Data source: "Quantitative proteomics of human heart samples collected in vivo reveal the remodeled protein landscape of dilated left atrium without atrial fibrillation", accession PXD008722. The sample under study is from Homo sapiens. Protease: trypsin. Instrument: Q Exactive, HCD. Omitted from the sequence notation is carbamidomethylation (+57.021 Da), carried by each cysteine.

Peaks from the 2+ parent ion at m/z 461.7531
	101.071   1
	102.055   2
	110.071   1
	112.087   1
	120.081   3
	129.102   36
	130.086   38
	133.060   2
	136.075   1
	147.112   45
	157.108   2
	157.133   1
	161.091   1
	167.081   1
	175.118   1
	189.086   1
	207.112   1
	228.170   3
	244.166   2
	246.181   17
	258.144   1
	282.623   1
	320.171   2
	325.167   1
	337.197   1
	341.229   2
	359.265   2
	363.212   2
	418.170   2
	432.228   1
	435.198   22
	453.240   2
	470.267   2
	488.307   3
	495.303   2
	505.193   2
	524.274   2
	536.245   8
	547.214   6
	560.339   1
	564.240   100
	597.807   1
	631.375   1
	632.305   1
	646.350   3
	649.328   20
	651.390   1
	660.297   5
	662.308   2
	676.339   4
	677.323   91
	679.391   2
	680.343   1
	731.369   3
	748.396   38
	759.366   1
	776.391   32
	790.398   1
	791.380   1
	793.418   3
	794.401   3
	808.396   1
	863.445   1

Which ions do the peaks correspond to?
147.11: y1 | 246.18: y2 | 359.27: y3 | 488.31: y4 | 320.17: b2 | 435.20: b3 | 564.24: b4 | 282.62: b4²⁺ | 677.32: b5 | 776.39: b6 | 129.10: y1-H2O | 130.09: y1-NH3 | 228.17: y2-H2O | 418.17: b3-NH3 | 547.21: b4-NH3 | 660.30: b5-NH3 | 759.37: b6-NH3 | 536.25: a4 | 649.33: a5 | 748.40: a6 | 453.24: prec-NH3²⁺ | 102.06: Imm-E | 112.09: Imm-R-NH3 | 136.08: Imm-Y

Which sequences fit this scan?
{"RYDEIVK": "99%"}

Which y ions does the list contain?
y1, y2, y3 and y4.

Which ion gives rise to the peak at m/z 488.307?
That peak, m/z 488.307, is y4: the last 4 residues (EIVK), charge 1+.

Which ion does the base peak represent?
The peak at m/z 564.240 comes from b4, that is, the first 4 residues (RYDE), charge 1+.

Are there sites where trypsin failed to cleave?
1 (after R1).